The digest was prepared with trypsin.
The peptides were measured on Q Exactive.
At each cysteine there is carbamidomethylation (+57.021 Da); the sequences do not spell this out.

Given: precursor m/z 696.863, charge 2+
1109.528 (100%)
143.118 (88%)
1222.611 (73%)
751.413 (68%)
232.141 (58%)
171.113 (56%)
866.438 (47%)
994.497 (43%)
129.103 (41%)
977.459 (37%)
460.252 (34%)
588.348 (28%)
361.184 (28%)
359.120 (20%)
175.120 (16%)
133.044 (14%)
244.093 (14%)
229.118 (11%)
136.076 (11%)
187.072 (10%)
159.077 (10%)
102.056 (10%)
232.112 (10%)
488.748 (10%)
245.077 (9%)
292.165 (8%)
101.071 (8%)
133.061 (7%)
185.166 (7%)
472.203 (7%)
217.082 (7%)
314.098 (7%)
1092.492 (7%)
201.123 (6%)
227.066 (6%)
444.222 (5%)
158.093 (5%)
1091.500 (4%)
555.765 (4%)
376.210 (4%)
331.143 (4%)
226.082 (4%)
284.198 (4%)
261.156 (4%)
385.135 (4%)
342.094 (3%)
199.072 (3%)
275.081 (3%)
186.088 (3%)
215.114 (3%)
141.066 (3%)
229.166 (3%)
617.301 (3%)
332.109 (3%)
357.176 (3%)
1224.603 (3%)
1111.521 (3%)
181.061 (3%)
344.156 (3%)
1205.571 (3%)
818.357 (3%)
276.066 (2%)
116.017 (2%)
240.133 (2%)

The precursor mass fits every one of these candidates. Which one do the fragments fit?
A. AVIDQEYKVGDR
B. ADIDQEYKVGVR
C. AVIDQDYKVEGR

Answer: C

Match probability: 99%
Peaks accounted for:
y1: 175.120
y2: 232.141
y3: 361.184
y4: 460.252
y5: 588.348
y6: 751.413
y6++: 376.210
y7: 866.438
y8: 994.497
y9: 1109.528
y10: 1222.611
b2: 171.113
b3: 284.198
y1-NH3: 158.093
y2-NH3: 215.114
y3-NH3: 344.156
y8-H2O++: 488.748
y9-NH3: 1092.492
a2: 143.118
int(EG-CO): 159.077
int(EG): 187.072
int(ID-CO): 201.123
int(ID): 229.118
int(DQ): 244.093
int(YK): 292.165
int(IDQ): 357.176
int(DQD): 359.120
int(IDQD): 472.203
Q immonium: 101.071
E immonium: 102.056
Y immonium: 136.076